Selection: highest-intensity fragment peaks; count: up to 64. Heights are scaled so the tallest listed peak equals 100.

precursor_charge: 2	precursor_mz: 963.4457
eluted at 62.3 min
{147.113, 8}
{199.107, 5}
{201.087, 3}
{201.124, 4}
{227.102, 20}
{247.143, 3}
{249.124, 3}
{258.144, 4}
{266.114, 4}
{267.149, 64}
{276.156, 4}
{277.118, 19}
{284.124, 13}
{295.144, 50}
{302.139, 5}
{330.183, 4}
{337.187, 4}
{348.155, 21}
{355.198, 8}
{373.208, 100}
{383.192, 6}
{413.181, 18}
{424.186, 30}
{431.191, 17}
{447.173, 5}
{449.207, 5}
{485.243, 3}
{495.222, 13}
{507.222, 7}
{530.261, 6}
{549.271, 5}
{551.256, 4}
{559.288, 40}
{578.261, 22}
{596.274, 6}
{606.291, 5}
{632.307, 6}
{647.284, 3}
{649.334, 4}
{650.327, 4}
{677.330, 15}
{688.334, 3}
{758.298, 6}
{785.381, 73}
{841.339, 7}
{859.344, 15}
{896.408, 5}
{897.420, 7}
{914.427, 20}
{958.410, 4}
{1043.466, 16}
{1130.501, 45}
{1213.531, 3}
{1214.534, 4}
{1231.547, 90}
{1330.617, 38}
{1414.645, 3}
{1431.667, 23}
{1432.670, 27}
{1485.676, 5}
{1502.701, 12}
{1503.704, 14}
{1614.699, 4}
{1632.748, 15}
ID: FFEATVTSEEPEWPEK [secure, 99%]
PTMs: none; Elemental formula: C89H124N18O30; Theoretical neutral mass: 1924.8731 Da; Matched intensity: 84%; Bonds covered: 14 of 15; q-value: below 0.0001; Protein: Nudix hydrolase domain-containing protein (SMACR_02487, A0A8S8ZLI0); Location: 115-130; Organism: Sordaria macrospora; Precursor neutral mass: 1924.877 Da; Residues the ladder does not order: none
Annotation: y1 +K at 147.11, y2 +E at 276.16, y3 +P at 373.21, y4 +W at 559.29, y5 +E at 688.33, y6 +P at 785.38, y7 +E at 914.43, y8 +E at 1043.47, y9 +S at 1130.50, y10 +T at 1231.55, y11 +V at 1330.62, y12 +T at 1431.67, y13 +A at 1502.70, b2 +FF at 295.14, b3 +E at 424.19, b4 +A at 495.22, b5 +T at 596.27, y2-18 at 258.14, y3-18 at 355.20, y7-18 at 896.41, y10-18 at 1213.53, y12-17 at 1414.65, y13-17 at 1485.68, b5-18 at 578.26, b6-18 at 677.33, a2 at 267.15, int. EP-28 at 199.11, int. EA at 201.09, int. TV at 201.12, int. EP at 227.10, int. FE-28 at 249.12, int. FE at 277.12, int. FEA at 348.16, int. PEW at 413.18, int. TSEE at 447.17, int. FEAT at 449.21, y10-18 13C at 1214.53, y12 13C at 1432.67, y13 13C at 1503.70

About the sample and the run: The sample originates from Sordaria macrospora. The sample: strain: R19027 (wild type); genotype: wild type; genome: PRJNA391581; material: mycelium; time: 7 days; medium: BMM liquid medium; method: trypsin digestion, pH 8. Digestion protease: trypsin.